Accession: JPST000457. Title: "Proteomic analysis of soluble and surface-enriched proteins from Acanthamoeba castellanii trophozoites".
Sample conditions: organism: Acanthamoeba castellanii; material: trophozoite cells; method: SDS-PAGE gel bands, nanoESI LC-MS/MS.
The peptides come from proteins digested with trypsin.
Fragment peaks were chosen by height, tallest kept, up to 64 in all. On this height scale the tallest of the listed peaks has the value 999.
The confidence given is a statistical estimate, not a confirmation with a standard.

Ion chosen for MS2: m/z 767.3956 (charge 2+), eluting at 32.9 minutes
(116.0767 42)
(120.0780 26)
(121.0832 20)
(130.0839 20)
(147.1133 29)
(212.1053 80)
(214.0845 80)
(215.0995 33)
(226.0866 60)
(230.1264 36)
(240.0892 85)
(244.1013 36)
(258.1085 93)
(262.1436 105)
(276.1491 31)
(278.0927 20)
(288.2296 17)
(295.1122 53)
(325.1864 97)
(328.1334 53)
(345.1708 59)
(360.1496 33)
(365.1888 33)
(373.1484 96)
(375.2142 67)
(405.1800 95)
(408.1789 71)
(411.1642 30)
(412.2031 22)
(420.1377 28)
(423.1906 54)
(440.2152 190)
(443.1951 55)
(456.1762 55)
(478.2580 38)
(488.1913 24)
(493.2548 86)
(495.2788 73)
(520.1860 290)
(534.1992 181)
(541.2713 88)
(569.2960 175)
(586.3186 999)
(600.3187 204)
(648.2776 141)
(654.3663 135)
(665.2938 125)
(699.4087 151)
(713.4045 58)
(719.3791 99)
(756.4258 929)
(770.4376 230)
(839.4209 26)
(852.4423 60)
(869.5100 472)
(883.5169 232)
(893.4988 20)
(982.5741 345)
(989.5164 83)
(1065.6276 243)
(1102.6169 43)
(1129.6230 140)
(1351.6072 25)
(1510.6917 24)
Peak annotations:
m/z 147.1133: y1
m/z 262.1436: y2
m/z 586.3186: y5
m/z 699.4087: y6
m/z 756.4258: y7
m/z 869.5100: y8
m/z 982.5741: y9
m/z 1129.6230: y10
m/z 258.1085: b2
m/z 405.1800: b3
m/z 665.2938: b5
m/z 130.0839: y1-NH3
m/z 569.2960: y5-NH3
m/z 1065.6276: y10-CH4SO
m/z 534.1992: b4-H2O
m/z 648.2776: b5-NH3
m/z 212.1053: PN internal
m/z 295.1122: FM[+15.9949] internal
m/z 325.1864: LPN internal
m/z 440.2152: PNLD internal
m/z 120.0780: Imm-F
Rank 1: E[+14.0157]NFM[+15.9949]LIGLPNLDK
Assignment confidence: probable
Other candidates: n/a
Modified residues: methylation on E1 and oxidation on M4 | Mass error: -9.3 ppm | Matched intensity: 61% | Measured neutral mass: 1532.777 Da